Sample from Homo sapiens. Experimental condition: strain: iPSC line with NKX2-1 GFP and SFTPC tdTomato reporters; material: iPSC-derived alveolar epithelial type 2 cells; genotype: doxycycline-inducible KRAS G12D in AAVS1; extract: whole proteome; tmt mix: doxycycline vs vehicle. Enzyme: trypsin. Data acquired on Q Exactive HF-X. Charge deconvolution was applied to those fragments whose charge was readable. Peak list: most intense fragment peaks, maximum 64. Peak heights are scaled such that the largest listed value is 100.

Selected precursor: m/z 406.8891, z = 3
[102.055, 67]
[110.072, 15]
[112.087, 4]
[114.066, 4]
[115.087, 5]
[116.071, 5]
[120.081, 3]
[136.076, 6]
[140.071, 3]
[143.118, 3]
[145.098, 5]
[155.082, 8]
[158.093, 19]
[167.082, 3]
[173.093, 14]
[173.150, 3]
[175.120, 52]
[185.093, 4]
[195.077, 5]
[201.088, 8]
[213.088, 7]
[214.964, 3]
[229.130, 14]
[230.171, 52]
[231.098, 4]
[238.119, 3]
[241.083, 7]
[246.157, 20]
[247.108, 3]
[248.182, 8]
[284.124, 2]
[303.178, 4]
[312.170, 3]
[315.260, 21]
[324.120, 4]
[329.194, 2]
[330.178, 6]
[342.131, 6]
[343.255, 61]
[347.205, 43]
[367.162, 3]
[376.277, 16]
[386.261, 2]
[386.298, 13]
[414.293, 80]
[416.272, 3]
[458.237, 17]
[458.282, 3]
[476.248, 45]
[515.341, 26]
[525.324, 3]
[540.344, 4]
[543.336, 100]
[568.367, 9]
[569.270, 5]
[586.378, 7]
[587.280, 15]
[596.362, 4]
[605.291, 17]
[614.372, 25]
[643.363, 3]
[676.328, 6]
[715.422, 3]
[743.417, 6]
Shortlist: {"[TMT6plex]-LAEAEETAR": 0.99}
Calculated mass: 1217.6455 Da | Precursor error: -0.0 ppm | Bonds covered: 8 of 8 | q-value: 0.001 | Precursor neutral mass: 1217.645 Da | Residues whose order the peaks leave open: none
Peak assignments:
| m/z | ion |
|---|---|
| 102.055 | imm(E) |
| 112.087 | imm(R-NH3) |
| 145.098 | TA-CO internal |
| 155.082 | TA-H2O internal |
| 158.093 | y_1-NH3 |
| 173.093 | TA internal |
| 175.120 | y_1 |
| 201.088 | AE internal |
| 213.088 | ET-H2O internal |
| 229.130 | y_2-NH3 |
| 230.171 | intact tag |
| 231.098 | ET internal |
| 246.157 | y_2 |
| 315.260 | a_1 |
| 329.194 | y_3-H2O |
| 330.178 | y_3-NH3 |
| 343.255 | b_1 |
| 347.205 | y_3 |
| 386.298 | a_2 |
| 414.293 | b_2 |
| 458.237 | y_4-H2O |
| 476.248 | y_4 |
| 515.341 | a_3 |
| 525.324 | b_3-H2O |
| 543.336 | b_3 |
| 586.378 | a_4 |
| 587.280 | y_5-H2O |
| 596.362 | b_4-H2O |
| 605.291 | y_5 |
| 614.372 | b_4 |
| 676.328 | y_6 |
| 715.422 | a_5 |
| 743.417 | b_5 |